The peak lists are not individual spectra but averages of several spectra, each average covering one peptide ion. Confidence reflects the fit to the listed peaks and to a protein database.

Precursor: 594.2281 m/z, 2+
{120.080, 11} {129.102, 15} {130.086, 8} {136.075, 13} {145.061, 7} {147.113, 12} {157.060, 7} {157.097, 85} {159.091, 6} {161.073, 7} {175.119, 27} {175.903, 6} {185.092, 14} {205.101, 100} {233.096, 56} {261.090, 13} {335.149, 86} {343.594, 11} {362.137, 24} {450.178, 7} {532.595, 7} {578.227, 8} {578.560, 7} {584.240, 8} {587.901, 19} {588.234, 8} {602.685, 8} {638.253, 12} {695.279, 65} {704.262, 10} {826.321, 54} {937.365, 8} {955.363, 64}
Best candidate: TMEMGSTDC(+57.02)R
Certainty: firm
Elemental formula: C43H74N14O19S3
Theoretical neutral mass: 1186.4417 Da
Matched intensity: 65%
Cleavages seen: 7 of 9
Protein's organism: Homo sapiens
What each peak is: int. GS at 145.061, y1 at 175.119, a2 at 205.101, b2 at 233.096, int. ME at 261.090, y2 at 335.149, b3 at 362.137, y3 at 450.178, y5 at 638.253, y6 at 695.279, y7 at 826.321, y8 at 955.363

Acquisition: Sample species: Homo sapiens. Dissociation method: HCD.